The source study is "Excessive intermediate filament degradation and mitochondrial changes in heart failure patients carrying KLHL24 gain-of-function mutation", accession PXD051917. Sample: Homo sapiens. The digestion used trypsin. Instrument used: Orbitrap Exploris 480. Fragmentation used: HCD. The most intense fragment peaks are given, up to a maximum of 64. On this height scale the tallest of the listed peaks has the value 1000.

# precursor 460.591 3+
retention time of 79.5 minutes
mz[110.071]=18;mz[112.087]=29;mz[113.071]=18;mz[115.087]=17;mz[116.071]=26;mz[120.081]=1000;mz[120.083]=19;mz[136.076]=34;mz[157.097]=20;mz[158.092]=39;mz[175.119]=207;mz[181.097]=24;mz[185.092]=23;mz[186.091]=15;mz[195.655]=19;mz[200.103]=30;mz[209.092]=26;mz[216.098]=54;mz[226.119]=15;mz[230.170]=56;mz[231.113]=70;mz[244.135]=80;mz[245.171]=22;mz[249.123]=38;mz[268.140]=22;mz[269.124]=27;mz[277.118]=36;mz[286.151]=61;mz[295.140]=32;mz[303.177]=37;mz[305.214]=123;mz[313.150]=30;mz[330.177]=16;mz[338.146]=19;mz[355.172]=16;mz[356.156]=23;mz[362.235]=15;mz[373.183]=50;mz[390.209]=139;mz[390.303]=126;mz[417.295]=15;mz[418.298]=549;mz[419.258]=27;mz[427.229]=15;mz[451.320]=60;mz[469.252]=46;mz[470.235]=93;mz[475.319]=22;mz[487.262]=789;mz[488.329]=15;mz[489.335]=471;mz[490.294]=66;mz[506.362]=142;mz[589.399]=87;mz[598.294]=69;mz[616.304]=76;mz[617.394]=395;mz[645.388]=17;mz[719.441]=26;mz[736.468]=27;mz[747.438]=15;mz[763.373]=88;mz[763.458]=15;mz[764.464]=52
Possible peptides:
1. [+304.2071]-LAQFEPSQR [99%]
Mods: a TMTpro tag on the N-terminus | Molecular formula: C55[13C]7H99N15[15N]2O18 | Intensity explained: 84% | Bonds covered: 8 of 8 | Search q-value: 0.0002 | From protein: ATP-dependent RNA helicase A (DHX9, Q08211) | Observed mass: 1378.751 Da
Annotated peaks: 175.119 [y1], 303.177 [y2], 390.209 [y3], 487.262 [y4], 244.135 [y4²⁺], 616.304 [y5], 763.373 [y6], 418.298 [b1], 489.335 [b2], 617.394 [b3], 764.464 [b4], 158.092 [y1-NH3], 286.151 [y2-NH3], 373.183 [y3-NH3], 469.252 [y4-H2O], 470.235 [y4-NH3], 598.294 [y5-H2O], 747.438 [b4-NH3], 390.303 [a1], 589.399 [a3], 736.468 [a4], 157.097 [internal PS-CO], 185.092 [internal PS], 200.103 [internal AQ], 216.098 [internal SQ], 249.123 [internal FE-CO], 277.118 [internal FE], 295.140 [internal PSQ-H2O], 313.150 [internal PSQ], 112.087 [immonium R-NH3], 120.081 [immonium F], 305.214 [cleaved tag]